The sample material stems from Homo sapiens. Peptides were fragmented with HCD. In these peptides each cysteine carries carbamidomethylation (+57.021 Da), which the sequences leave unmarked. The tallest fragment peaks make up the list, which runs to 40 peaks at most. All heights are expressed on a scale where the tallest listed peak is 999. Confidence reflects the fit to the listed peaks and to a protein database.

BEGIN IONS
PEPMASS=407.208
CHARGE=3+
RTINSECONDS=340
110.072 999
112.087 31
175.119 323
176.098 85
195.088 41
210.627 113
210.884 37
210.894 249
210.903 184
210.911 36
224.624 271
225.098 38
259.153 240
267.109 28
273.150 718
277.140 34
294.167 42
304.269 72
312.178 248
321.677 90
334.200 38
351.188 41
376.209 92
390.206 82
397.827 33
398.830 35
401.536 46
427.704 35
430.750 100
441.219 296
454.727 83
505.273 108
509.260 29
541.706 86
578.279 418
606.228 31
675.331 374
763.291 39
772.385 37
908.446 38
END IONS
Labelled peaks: 175.119: y1 +R; 312.178: y2 +H; 441.219: y3 +E; 578.279: y4 +H; 675.331: y5 +P; 772.385: y6 +P; 294.167: b2 +HR; 351.188: b3 +G; 176.098: b3^2; 224.624: b4^2 +P; 273.150: b5^2 +P; 321.677: b6^2 +P; 390.206: b7^2 +H; 908.446: b8 +E; 454.727: b8^2; 277.140: b2-17; 401.536: parent-17^3; 267.109: internal HE; 110.072: imm H; 112.087: imm R-17
Proposed sequence: HRGPPPHEHR
Est. probability: 0.90
Modified residues: none | Cleavages seen: 8 of 9 | Protein: Serine/threonine-protein phosphatase 1 regulatory subunit 10 (PPP1R10, Q96QC0) | Precursor neutral mass: 1218.602 Da